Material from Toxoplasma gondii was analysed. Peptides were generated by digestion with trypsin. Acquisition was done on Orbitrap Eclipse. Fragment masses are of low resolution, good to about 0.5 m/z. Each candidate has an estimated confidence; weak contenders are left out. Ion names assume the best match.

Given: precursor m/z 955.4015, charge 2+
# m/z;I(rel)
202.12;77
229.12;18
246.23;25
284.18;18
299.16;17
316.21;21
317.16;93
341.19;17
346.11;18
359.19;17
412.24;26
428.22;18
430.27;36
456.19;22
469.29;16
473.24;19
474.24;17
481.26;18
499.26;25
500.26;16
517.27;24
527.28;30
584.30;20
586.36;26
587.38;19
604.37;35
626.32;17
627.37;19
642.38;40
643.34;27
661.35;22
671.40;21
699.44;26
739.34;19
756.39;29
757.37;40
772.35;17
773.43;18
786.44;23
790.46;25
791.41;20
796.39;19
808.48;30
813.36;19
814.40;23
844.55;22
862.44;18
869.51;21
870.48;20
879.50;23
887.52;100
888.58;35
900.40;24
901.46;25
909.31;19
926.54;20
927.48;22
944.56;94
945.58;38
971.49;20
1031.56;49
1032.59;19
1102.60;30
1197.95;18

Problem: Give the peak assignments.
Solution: 246.23 y2, 887.52 y8, 944.56 y9, 1031.56 y10, 1102.60 y11, 202.12 b2, 317.16 b3, 430.27 b4, 517.27 b5, 661.35 b7, 808.48 b8, 879.50 b9, 773.43 y7-NH3, 869.51 y8-H2O, 927.48 y9-NH3, 299.16 b3-H2O, 412.24 b4-H2O, 499.26 b5-H2O, 862.44 b9-NH3, 586.36 b6-H2O or y5-H2O, 604.37 y5 or b6, 790.46 y7 or b8-H2O, 888.58 y8 isotope, 945.58 y9 isotope, 1032.59 y10 isotope

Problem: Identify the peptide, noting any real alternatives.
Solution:
1. NSDLSSGFASGPGEQDDNI: 90%

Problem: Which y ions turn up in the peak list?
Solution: y2, y8, y9, y10 and y11.

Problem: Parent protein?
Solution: Uncharacterized protein (TGME49_283540, A0A125YJR9), residues 358 to 376.